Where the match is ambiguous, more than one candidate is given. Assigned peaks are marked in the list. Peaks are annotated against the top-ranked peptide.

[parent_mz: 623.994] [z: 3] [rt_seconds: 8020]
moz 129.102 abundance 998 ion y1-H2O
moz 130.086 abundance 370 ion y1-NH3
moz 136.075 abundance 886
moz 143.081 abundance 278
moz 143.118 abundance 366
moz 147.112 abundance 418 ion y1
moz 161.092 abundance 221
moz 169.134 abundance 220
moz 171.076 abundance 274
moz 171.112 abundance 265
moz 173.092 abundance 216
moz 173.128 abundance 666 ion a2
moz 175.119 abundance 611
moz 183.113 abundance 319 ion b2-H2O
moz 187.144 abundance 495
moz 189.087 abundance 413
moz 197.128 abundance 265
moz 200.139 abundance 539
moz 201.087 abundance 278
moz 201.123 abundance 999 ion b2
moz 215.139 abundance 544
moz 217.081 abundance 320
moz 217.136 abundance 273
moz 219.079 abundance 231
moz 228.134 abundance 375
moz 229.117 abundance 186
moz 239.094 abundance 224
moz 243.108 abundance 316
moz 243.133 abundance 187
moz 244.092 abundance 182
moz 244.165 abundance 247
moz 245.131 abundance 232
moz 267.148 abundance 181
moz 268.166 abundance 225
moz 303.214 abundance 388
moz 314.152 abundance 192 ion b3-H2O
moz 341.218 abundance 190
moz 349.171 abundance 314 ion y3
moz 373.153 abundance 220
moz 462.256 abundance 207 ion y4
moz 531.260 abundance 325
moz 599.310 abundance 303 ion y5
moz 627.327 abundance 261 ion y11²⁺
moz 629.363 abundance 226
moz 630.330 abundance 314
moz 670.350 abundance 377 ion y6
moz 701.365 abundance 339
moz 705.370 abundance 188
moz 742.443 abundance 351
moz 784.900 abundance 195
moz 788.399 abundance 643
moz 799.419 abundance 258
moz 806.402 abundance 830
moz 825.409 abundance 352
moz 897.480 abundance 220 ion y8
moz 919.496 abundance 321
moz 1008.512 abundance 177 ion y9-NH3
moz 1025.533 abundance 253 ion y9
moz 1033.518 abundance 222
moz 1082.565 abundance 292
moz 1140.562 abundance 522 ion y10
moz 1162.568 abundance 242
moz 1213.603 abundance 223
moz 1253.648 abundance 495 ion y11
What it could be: {"ISMATILDQNLAHLSDK": 0.99}
Elemental formula: C80H136N22O27S; Cleavages seen: 10 of 16; Protein: Aminopeptidase (erap2, A0A671VRM2); Location: 103-119

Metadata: Species: Sparus aurata. Gilthead seabream were exposed to mild and more intense levels of different stressors (overcrowding, repeated net-handling, hypoxia) in triplicate tanks, with four fish per tank sampled. Skin mucus proteomes were profiled by shotgun proteomics to find minimally invasive stress biomarkers and stress-related pathway changes. Experimental condition: material: skin mucus; treatment: hypoxia. Cleaved with trypsin. MS/MS acquired on Q Exactive.